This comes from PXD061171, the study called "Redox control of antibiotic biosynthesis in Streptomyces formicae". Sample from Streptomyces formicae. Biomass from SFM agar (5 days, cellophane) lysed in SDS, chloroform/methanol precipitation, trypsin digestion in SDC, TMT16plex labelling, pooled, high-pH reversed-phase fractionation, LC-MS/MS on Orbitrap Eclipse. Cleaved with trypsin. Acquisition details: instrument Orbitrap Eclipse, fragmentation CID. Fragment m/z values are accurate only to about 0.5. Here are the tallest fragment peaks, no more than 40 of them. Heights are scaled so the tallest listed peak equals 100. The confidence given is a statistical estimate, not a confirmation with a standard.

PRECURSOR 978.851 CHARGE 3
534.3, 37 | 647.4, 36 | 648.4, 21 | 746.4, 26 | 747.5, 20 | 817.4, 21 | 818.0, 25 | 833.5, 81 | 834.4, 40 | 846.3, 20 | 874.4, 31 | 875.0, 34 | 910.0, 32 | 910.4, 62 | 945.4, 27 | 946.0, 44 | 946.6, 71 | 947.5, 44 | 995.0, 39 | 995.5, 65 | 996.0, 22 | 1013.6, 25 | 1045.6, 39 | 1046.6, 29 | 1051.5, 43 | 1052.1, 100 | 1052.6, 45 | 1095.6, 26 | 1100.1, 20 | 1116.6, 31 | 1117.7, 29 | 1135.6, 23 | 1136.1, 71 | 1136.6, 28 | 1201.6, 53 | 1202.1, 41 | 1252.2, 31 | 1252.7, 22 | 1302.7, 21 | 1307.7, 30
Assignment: [+304.2071]-AIADPAGLAADYEAGGAAVISVLTEER, probability 90%
Modified residues: a TMTpro tag on the N-terminus | Calculated mass: 2933.5307 Da | Share of listed intensity explained: 56% | Bond coverage: 11 of 26 | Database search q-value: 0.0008 | From protein: Indole-3-glycerol phosphate synthase (trpC, A0A291Q6C1) | Protein positions: 67-93 | Observed mass: 2933.531 Da | Peptide ends: one end was not made by the enzyme | Stretches of unproven order: A1-L8, A9-A14, T24-R27
Peak assignments: y4+ = 534.3; y5+ = 647.4; y6+ = 746.4; y7+ = 833.5; y8+ = 946.6; y9+ = 1045.6; y10+ = 1116.6; b8+ = 1013.6; b14++ = 817.4; b15++ = 846.3; b16++ = 874.4; b17++ = 910.4; b18++ = 946.0; b19++ = 995.5; b20++ = 1051.5; b21++ = 1095.6; b23++ = 1201.6; b11-H2O+ = 1252.7; b22-H2O++ = 1135.6; y7+ isotope = 834.4; y8+ isotope = 947.5